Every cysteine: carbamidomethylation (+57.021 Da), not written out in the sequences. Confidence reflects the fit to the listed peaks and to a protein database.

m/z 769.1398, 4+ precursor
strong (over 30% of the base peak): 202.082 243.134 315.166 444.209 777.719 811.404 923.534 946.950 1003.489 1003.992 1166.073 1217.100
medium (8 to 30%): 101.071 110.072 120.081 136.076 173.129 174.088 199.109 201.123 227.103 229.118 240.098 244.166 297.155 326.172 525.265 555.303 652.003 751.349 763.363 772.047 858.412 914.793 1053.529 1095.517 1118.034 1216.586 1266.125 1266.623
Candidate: NSLEVVTPEVLGESDHGNCITSLQLHPK, 90%
Elemental formula: C131H213N37O46S
Theoretical neutral mass: 3072.5186 Da
Error: +3.7 ppm
Explained intensity: 77%
Cleavages seen: 10 of 27
Source protein: DDB1- and CUL4-associated factor 10 (DCAF10, Q5QP82)
Taxon: Homo sapiens
Observed mass: 3072.530 Da
Order not fixed by the main ion series: N1-S2, P8-V10, G12-I20, T21-H26, P27-K28
Peak annotations:
101.071	imm(Q)
110.072	imm(H)
173.129	internal-SL-CO
174.088	a2+
199.109	internal-TP
201.123	internal-SL
202.082	b2+
227.103	internal-PE
229.118	internal-EV
243.134	internal-LE
244.166	y2+
297.155	b3-H2O+
315.166	b3+
326.172	internal-PEV
444.209	b4+
525.265	b5-H2O+
777.719	y21+++
811.404	y22+++
923.534	y8+
946.950	y17++
1003.489	y18++
1003.992	y18++ 13C
1166.073	y21++
1216.586	y22++
1266.125	y23++
1266.623	y23++ 13C

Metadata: Sample origin: Homo sapiens. Experimental condition: strain: U2OS; material: cells; method: Q Exactive HF; fraction: F4. For digestion, trypsin was used. The technique used to fragment the peptides was HCD.